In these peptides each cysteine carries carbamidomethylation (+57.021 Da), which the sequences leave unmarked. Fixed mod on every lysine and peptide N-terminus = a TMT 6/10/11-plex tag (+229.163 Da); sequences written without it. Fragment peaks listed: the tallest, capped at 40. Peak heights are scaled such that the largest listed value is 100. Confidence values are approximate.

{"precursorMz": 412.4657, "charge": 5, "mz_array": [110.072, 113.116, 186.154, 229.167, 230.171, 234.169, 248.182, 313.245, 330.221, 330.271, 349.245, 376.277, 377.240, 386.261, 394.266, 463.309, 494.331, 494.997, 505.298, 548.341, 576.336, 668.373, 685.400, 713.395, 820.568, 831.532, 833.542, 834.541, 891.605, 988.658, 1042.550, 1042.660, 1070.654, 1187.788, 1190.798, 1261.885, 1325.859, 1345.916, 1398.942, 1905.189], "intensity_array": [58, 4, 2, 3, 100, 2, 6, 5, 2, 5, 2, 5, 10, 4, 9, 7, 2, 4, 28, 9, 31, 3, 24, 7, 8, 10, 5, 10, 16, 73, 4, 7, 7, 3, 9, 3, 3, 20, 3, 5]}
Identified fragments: 110.072 (immonium H); 230.171 (whole tag); 330.221 (y5^3+); 349.245 (a1); 376.277 (y1); 377.240 (b1); 463.309 (y2); 494.997 (y7^3+); 505.298 (b2); 548.341 (a3); 576.336 (b3); 685.400 (a4); 713.395 (b4); 820.568 (y3); 891.605 (y4); 988.658 (y5); 1042.660 (a5); 1070.654 (b5); 1345.916 (y6)
Sequence: FQAHKPAKSK - very strong
Elemental formula: C84[13C]16H164N20[15N]4O21
Calculated monoisotopic mass: 2057.2921 Da
Error: +0.0 ppm
Bond coverage: 9 of 9
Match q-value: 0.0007

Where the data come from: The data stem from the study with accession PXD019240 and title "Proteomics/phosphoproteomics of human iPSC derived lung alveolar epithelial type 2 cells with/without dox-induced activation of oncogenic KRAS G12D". The sample is from Homo sapiens. Sample conditions: strain: iPSC line with NKX2-1 GFP and SFTPC tdTomato reporters; material: iPSC-derived alveolar epithelial type 2 cells; genotype: doxycycline-inducible KRAS G12D in AAVS1; extract: whole proteome; tmt mix: doxycycline vs vehicle. Digestion was done with trypsin. Run on Q Exactive HF-X. Where isotope peaks gave a fragment's charge, it was converted to its singly charged m/z.